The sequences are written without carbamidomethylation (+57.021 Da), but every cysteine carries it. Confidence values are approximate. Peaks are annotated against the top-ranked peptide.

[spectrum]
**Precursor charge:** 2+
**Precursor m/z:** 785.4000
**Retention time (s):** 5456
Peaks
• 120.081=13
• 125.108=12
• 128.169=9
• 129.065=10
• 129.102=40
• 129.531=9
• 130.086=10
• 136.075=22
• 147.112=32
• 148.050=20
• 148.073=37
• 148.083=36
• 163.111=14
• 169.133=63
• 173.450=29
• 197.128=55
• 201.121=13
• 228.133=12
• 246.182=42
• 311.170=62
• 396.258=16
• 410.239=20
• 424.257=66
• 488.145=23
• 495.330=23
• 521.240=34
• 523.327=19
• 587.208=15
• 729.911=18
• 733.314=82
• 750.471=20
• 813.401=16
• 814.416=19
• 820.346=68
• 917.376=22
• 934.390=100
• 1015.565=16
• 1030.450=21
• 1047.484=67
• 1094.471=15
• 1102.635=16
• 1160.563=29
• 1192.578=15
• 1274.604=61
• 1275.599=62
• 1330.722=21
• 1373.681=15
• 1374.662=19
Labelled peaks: 147.112 (y1 +K), 246.182 (y2 +V), 521.240 (y4 +CD), 733.314 (y6 +PD), 820.346 (y7 +S), 934.390 (y8 +N), 1047.484 (y9 +L), 1160.563 (y10 +L), 1274.604 (y11 +N), 1373.681 (y12 +V), 197.128 (b2 +VP), 410.239 (b4 +VN), 523.327 (b5 +L), 129.102 (y1-H2O), 130.086 (y1-NH3), 917.376 (y8-NH3), 1030.450 (y9-NH3), 1192.578 (b11-NH3), 169.133 (a2), 495.330 (a5), 228.133 (NL internal), 311.170 (PVN internal), 424.257 (PVNL internal), 488.145 (PDCD internal), 587.208 (PDCDV internal), 1275.599 (y11 iso1)
ID: VPVNLLNSPDCDVK, firm, 99%
Theoretical neutral mass: 1568.7868 Da
Mass error: -0.9 ppm
Cleavages seen: 10 of 13
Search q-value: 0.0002
From protein: Dual specificity protein kinase TTK (TTK, P33981)
Protein positions: 274-287
Organism: Homo sapiens

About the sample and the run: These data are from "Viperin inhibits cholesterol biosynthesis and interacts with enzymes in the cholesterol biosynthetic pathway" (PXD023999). Sample organism: Homo sapiens. The study asks how the antiviral protein viperin affects cholesterol biosynthesis and which proteins it binds. FLAG-tagged viperin or empty vector was expressed in HEK293T cells, and anti-FLAG immunoprecipitates were analysed by label-free proteomics in triplicate to define the viperin interactome. Conditions of this sample: strain: HEK293T; material: cells; genotype: 3x-FLAG empty vector; treatment: anti-FLAG pull-down; extract: anti-FLAG immunoprecipitation. Digest: trypsin. The instrument was Orbitrap Fusion, and the fragmentation method was HCD.